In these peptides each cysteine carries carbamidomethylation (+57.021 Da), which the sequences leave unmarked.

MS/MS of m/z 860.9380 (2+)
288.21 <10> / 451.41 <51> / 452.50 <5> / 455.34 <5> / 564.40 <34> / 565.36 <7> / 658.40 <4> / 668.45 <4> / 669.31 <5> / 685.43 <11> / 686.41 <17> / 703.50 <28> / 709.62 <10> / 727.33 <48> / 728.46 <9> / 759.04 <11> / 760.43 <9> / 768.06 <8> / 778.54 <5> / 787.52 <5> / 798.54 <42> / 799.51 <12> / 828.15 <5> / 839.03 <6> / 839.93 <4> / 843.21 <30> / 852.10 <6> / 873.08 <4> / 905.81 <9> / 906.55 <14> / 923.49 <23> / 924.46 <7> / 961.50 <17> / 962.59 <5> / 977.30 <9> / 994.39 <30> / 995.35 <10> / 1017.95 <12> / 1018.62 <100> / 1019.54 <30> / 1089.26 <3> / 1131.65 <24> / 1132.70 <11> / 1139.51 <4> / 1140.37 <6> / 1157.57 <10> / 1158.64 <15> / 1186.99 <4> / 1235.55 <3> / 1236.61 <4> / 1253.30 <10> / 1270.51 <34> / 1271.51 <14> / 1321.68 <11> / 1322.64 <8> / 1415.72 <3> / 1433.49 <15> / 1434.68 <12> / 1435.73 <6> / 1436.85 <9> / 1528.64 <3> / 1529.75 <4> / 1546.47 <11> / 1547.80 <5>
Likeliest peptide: DAVNW[Trp->Kynurenin]LGYAYLYIR
Reliability: very likely
Not ruled out: none found
PTMs: oxidation to kynurenine on W5; Matched intensity: 79%; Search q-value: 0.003; Source protein: U5 small nuclear ribonucleoprotein 200 kDa helicase (SNRNP200, O75643); Taxon: Homo sapiens; Observed mass: 1719.861 Da
Assigned peaks: 288.21: y2 | 451.41: y3 | 452.50: y3 iso1 | 564.40: y4 | 565.36: y4 iso1 | 685.43: b6-H2O | 686.41: b6-NH3 | 703.50: b6 | 727.33: y5 | 728.46: y5 iso1 | 760.43: b7 | 768.06: y12++ | 798.54: y6 | 799.51: y6 iso1 | 852.10: precursor-H2O++ | 906.55: b8-NH3 | 923.49: b8 | 924.46: b8 iso1 | 961.50: y7 | 962.59: y7 iso1 | 977.30: b9-NH3 | 994.39: b9 | 995.35: b9 iso1 | 1018.62: y8 | 1019.54: y8 iso1 | 1131.65: y9 | 1132.70: y9 iso1 | 1139.51: b10-H2O | 1140.37: b10-NH3 | 1157.57: b10 | 1270.51: b11 | 1271.51: b11 iso1 | 1321.68: y10 | 1322.64: y10 iso1 | 1415.72: b12-H2O | 1433.49: b12 | 1434.68: b12 iso1 | 1528.64: b13-H2O | 1529.75: b13-NH3

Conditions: Origin (species): Homo sapiens. The sample: strain: MCF-7; material: cells; extract: immunoprecipitate, in-gel trypsin digest. Proteins were digested with trypsin. Low-resolution MS/MS; allow 0.5 m/z on fragment masses.